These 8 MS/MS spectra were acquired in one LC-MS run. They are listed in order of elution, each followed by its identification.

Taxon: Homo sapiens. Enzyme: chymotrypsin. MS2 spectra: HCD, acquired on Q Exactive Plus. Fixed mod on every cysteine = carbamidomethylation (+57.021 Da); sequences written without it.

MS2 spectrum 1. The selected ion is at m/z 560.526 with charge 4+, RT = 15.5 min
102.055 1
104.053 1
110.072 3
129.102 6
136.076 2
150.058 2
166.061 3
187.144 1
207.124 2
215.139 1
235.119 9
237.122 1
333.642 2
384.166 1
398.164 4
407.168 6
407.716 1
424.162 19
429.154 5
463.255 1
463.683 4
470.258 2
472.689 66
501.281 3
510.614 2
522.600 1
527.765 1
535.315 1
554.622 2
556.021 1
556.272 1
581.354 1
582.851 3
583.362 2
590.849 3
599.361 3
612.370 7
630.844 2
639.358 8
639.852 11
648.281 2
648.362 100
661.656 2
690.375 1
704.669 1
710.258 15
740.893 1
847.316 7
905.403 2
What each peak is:
- y1+ +M, 150.058
- y5+, 710.258
- y6+ +H, 847.316
- y6++, 424.162
- y7++ +P, 472.689
- b8++, 470.258
- b10++ +LK, 590.849
- b11++ +D, 648.362
- b13+++ +PH, 510.614
- y7-H2O++, 463.683
- b11-H2O++, 639.358
- b11-NH3++, 639.852
- precursor-H2O++++, 556.021
- precursor-NH3++++, 556.272
- int PH-CO, 207.124
- int PH, 235.119
- imm. E, 102.055
- imm. M, 104.053
- imm. H, 110.072
Top candidate: VAARRQQELKDPHCRDEM (prob. 90%)
Elemental formula: C90H151N33O30S2
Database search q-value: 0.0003
Protein's organism: Homo sapiens
Neutral mass: 2238.075 Da
Cleavage: one end was not made by the enzyme

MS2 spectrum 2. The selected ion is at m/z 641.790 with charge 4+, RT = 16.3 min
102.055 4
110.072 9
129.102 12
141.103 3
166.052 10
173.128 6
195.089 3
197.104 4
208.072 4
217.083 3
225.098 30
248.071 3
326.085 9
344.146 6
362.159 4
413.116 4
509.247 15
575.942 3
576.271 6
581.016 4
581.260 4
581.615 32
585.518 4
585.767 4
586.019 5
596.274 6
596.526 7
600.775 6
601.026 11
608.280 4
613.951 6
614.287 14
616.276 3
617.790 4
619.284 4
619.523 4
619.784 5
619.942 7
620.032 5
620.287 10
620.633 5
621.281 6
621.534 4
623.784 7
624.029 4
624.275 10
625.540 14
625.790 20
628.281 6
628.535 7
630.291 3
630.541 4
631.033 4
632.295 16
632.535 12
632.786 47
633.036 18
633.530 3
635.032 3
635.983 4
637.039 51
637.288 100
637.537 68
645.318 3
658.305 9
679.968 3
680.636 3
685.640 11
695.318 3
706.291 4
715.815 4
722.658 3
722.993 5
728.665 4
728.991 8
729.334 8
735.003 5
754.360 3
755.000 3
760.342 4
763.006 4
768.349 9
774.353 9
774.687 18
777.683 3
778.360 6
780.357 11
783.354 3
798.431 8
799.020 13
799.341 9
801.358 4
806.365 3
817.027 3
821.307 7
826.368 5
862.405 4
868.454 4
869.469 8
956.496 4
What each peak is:
- y4+, 509.247
- y5+ +D, 624.275
- y11++, 658.305
- y12++ +D, 715.815
- y14+++ +RR, 581.615
- y19+++, 780.357
- y19++++, 585.518
- y20++++ +H, 619.784
- b2+ +SH, 225.098
- b3+ +H, 362.159
- b6+ +TQD, 706.291
- b7+ +D, 821.307
- b17+++, 685.640
- b3-H2O+, 344.146
- a2+, 197.104
- precursor-H2O++++, 637.039
- precursor-NH3++++, 637.288
- imm. E, 102.055
- imm. H, 110.072
- y19++++ iso1, 585.767
- y19++++ iso2, 586.019
- y20++++ iso1, 620.032
- y20++++ iso2, 620.287
- precursor-NH3++++ iso1, 637.537
Top candidate: SHHTQDDRRDVSRYGEDNRGY selected as M+1 (prob. 90%)
Elemental formula: C103H155N39O39
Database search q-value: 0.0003
Protein's organism: Homo sapiens
Neutral mass: 2563.131 Da (M+1 peak)

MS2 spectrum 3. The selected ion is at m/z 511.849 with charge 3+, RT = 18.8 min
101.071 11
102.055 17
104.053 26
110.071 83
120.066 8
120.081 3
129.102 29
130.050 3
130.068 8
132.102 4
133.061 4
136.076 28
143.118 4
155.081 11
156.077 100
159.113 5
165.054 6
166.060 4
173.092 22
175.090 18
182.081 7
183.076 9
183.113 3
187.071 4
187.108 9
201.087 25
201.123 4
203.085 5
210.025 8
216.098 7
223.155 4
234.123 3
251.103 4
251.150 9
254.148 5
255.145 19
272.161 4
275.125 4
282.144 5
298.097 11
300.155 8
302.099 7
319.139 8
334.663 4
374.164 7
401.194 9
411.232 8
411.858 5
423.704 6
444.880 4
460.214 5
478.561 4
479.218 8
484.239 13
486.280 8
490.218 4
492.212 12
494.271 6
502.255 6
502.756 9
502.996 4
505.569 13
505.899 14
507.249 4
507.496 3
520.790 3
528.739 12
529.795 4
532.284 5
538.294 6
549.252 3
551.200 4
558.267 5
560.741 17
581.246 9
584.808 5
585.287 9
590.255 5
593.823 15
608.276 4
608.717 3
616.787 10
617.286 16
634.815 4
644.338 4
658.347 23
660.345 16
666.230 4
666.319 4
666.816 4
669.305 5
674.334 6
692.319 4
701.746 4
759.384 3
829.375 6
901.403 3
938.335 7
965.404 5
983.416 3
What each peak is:
- y1+ +Y, 182.081
- y2+ +H, 319.139
- y7+, 938.335
- y8++ +Y, 551.200
- y9++ +N[Deamidated], 608.717
- y10++ +D, 666.230
- y11++ +A, 701.746
- b2+ +MA, 203.085
- a2+, 175.090
- int ADN[Deamidated], 302.099
- imm. M, 104.053
- imm. H, 110.071
- imm. Y, 136.076
Top candidate: MADN[Deamidated]YDDDHHHY (prob. 98%)
Elemental formula: C64H80N18O25S
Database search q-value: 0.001
Protein's organism: Homo sapiens
Neutral mass: 1532.525 Da

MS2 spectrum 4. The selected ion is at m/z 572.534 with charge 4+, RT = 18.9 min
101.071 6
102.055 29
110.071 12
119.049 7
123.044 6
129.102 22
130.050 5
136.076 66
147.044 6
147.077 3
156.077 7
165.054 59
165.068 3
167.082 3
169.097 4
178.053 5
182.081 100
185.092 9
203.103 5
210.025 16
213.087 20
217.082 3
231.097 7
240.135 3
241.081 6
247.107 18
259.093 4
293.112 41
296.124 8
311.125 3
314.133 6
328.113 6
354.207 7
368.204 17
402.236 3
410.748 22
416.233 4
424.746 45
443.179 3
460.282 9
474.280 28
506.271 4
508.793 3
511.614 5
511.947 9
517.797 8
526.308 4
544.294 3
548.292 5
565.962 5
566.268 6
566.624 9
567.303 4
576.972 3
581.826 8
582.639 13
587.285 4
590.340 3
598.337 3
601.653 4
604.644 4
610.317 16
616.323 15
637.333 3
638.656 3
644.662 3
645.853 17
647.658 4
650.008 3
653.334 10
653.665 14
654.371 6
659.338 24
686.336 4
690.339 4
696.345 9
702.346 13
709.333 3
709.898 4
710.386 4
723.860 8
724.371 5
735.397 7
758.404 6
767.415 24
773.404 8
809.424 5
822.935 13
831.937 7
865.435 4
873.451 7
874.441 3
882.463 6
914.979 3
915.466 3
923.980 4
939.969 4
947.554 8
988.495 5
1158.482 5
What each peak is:
- y1+ +Y, 182.081
- y2+ +E, 311.125
- b5+, 598.337
- b6+ +H, 735.397
- b6++, 368.204
- b7++ +L, 424.746
- b8+ +V, 947.554
- b8++, 474.280
- b9++ +S, 517.797
- b10++ +Q, 581.826
- b11++ +Q, 645.853
- b12++ +K, 709.898
- b13++ +D, 767.415
- b13+++, 511.947
- b14+++ +P, 544.294
- b15++ +D, 873.451
- b15+++, 582.639
- b16++ +T, 923.980
- b16+++, 616.323
- b17++ +E, 988.495
- b17+++, 659.338
- b18+++ +E, 702.346
- y2-H2O+, 293.112
- b7-NH3++, 416.233
- b9-H2O++, 508.793
- b11-NH3++, 637.333
- b13-H2O++, 758.404
- b16-H2O++, 914.979
- b16-NH3++, 915.466
- int DP-CO, 185.092
- int TE-CO, 203.103
- int DP, 213.087
- int DT, 217.082
- int TE, 231.097
- int EE-H2O, 241.081
- int EE, 259.093
- int PDT-H2O, 296.124
- int PDT, 314.133
- int DPD, 328.113
- int PDTE, 443.179
- imm. Q, 101.071
- imm. E, 102.055
- imm. H, 110.071
- imm. Y, 136.076
Top candidate: KARNQHLVSQQKDPDTEEY selected as M+1 (prob. 99%)
Elemental formula: C96H152N30O35
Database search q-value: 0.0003
Protein's organism: Homo sapiens
Neutral mass: 2286.107 Da (M+1 peak)

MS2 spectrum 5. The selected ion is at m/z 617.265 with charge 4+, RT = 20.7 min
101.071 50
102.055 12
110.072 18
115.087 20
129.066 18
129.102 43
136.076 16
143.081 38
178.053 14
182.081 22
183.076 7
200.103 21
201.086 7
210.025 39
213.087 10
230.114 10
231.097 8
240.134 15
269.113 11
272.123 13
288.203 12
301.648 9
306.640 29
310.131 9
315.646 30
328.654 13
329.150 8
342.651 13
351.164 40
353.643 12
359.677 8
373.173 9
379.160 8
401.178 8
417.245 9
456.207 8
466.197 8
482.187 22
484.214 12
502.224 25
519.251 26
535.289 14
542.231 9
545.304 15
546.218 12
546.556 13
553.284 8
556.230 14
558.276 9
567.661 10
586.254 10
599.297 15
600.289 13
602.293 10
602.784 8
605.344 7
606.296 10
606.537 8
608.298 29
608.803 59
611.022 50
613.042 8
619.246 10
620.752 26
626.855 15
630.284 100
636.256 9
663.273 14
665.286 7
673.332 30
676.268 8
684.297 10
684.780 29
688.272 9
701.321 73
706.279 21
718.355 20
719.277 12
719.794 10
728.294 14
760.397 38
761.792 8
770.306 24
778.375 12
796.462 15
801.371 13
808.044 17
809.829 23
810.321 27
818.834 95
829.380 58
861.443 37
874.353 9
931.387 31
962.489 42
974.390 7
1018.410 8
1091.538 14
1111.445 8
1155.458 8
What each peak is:
- y1+ +Y, 182.081
- y2+ +S, 269.113
- y5+ +HEQ, 663.273
- y8+ +PGN, 931.387
- y8++, 466.197
- y14++, 770.306
- y15++ +P, 818.834
- b3+ +DRE, 401.178
- b4+ +T, 502.224
- b5+ +Q, 630.284
- b5++, 315.646
- b6+ +A, 701.321
- b6++, 351.164
- b7+ +Q, 829.380
- y3-H2O+, 379.160
- y14-NH3++, 761.792
- y15-H2O++, 809.829
- y15-NH3++, 810.321
- y16-NH3++, 874.353
- b4-H2O+, 484.214
- b5-H2O++, 306.640
- b6-NH3+, 684.297
- b6-NH3++, 342.651
- a5+, 602.293
- int PPDGD, 482.187
- int PPDGDH, 619.246
- imm. Q, 101.071
- imm. E, 102.055
- imm. H, 110.072
- imm. Y, 136.076
Top candidate: DRETQAQPPDGDHSPGNHEQSY selected as M+1 (prob. 99%)
Elemental formula: C100H145N33O41
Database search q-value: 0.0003
Protein's organism: Homo sapiens
Neutral mass: 2465.031 Da (M+1 peak)

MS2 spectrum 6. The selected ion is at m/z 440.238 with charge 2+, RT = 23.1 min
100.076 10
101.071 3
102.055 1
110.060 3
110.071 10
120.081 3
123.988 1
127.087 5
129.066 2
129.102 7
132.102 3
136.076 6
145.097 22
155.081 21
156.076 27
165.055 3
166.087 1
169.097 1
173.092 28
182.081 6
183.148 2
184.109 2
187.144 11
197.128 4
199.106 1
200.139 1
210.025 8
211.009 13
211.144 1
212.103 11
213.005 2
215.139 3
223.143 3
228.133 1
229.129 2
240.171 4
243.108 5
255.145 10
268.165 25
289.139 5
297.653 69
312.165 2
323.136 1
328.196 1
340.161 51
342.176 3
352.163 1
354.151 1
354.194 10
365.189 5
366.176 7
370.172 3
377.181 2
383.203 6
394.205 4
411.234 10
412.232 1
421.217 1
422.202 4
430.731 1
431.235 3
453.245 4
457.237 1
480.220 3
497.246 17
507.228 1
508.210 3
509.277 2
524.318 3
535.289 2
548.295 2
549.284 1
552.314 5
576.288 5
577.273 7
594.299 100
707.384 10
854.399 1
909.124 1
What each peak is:
- y1+ +H, 156.076
- y2+ +V, 255.145
- y3+ +Q, 383.203
- y4+ +N, 497.246
- y5+ +P, 594.299
- y5++, 297.653
- y6+ +L, 707.384
- y6++, 354.194
- b2+ +AT, 173.092
- y3-NH3+, 366.176
- y4-NH3+, 480.220
- y5-NH3+, 577.273
- y5-NH3++, 289.139
- b2-H2O+, 155.081
- b3-H2O+, 268.165
- a2+, 145.097
- precursor-H2O++, 431.235
- int LP-CO, 183.148
- int PN-CO, 184.109
- int TL-CO, 187.144
- int TL-H2O, 197.128
- int QV-CO, 200.139
- int LP, 211.144
- int PN, 212.103
- int TL, 215.139
- int QV, 228.133
- int NQ, 243.108
- int PNQ, 340.161
- int NQV, 342.176
- int LPNQ, 453.245
- imm. Q, 101.071
- imm. H, 110.071
Top candidate: ATLPNQVH (prob. 99%)
Elemental formula: C38H62N12O12
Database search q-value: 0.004
Neutral mass: 878.461 Da
Cleavage: one end was not made by the enzyme

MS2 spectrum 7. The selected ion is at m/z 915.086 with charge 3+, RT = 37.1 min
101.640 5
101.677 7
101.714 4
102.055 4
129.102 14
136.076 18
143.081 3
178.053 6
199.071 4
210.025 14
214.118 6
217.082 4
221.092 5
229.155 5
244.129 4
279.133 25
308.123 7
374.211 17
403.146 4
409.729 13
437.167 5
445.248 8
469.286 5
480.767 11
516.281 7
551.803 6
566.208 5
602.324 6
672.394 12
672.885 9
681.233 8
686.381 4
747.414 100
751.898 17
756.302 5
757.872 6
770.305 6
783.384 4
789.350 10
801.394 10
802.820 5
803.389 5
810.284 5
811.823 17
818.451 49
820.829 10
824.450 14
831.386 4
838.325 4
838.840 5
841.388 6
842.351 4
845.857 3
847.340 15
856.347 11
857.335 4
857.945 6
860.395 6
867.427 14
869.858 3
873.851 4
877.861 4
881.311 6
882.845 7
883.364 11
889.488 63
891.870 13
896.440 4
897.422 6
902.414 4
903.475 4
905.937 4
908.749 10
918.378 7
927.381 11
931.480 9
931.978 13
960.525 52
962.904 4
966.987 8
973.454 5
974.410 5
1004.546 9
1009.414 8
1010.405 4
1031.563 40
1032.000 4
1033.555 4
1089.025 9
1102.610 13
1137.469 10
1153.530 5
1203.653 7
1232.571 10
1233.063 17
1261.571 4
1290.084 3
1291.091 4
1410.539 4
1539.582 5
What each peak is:
- y2+ +PY, 279.133
- y6+, 747.414
- y6++, 374.211
- y7+ +A, 818.451
- y7++, 409.729
- y8+ +A, 889.488
- y8++, 445.248
- y9+ +A, 960.525
- y9++, 480.767
- y10+ +A, 1031.563
- y10++, 516.281
- y11+ +A, 1102.610
- y11++, 551.803
- y12+ +T, 1203.653
- y12++, 602.324
- y16++, 803.389
- y18++ +GA, 867.427
- y19++ +K, 931.480
- y20++ +A, 966.987
- y22++ +DE, 1089.025
- y23++ +E, 1153.530
- y25++ +SE, 1261.571
- y25+++, 841.388
- y26++ +G, 1290.084
- y26+++, 860.395
- b2+ +YG, 221.092
- b3+ +S, 308.123
- b4+ +E, 437.167
- b5+ +E, 566.208
- b6+ +D, 681.233
- b7+ +E, 810.284
- b8+ +A, 881.311
- b9+ +K, 1009.414
- b11+ +GA, 1137.469
- b15++, 770.305
- b16++ +T, 820.829
- b17++ +A, 856.347
- b18++ +A, 891.870
- b19++ +A, 927.381
- b20++ +A, 962.904
- b25++, 1232.571
- b16-H2O++, 811.823
- b17-H2O++, 847.340
- b18-NH3++, 883.364
- b19-H2O++, 918.378
- precursor-H2O+++, 908.749
- int AA, 143.081
- int SE-H2O, 199.071
- int AAA, 214.118
- int SE, 217.082
- int TAA, 244.129
- int GSEE, 403.146
- int PSRK, 469.286
- imm. E, 102.055
- imm. Y, 136.076
- y19++ iso1, 931.978
- b25++ iso1, 1233.063
Top candidate: YGSEEDEAKGAGSEETAAAAAPSRKPY selected as M+1 (prob. 99%)
Elemental formula: C115H176N32O46
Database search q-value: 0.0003
Protein's organism: Homo sapiens
Neutral mass: 2742.236 Da (M+1 peak)

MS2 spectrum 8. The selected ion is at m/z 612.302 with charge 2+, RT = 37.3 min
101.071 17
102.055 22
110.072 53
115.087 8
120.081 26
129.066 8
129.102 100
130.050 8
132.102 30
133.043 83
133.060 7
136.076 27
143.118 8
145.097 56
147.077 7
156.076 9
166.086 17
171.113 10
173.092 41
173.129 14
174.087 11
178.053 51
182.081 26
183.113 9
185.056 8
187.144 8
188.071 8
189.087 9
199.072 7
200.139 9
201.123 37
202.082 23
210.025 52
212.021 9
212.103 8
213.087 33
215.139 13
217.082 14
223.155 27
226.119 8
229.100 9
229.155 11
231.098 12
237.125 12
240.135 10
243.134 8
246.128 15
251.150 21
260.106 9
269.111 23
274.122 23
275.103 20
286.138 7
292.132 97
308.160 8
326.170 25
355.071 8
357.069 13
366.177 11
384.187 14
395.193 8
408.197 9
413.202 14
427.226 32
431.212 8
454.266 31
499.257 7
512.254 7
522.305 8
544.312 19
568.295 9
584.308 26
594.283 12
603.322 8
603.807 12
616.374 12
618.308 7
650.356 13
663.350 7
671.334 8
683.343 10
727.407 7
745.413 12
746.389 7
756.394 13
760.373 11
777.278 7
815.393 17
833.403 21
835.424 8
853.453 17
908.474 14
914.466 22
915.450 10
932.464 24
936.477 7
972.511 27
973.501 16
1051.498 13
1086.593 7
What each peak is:
- y1+ +L, 132.102
- y2+ +C, 292.132
- y8+, 835.424
- y9+ +T, 936.477
- y10+ +D, 1051.498
- b2+ +TA, 173.092
- b6+, 618.308
- b9+ +AGS, 833.403
- b10+ +V, 932.464
- y2-H2O+, 274.122
- b5-H2O+, 499.257
- b7-H2O+, 671.334
- b9-H2O+, 815.393
- b9-H2O++, 408.197
- b10-H2O+, 914.466
- b10-NH3+, 915.450
- a2+, 145.097
- imm. C(cam), 133.043
Top candidate: TADTKTAGSVCL (prob. 99%)
Elemental formula: C49H86N14O20S
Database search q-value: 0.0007
Protein's organism: Homo sapiens
Neutral mass: 1222.589 Da
Cleavage: one end was not made by the enzyme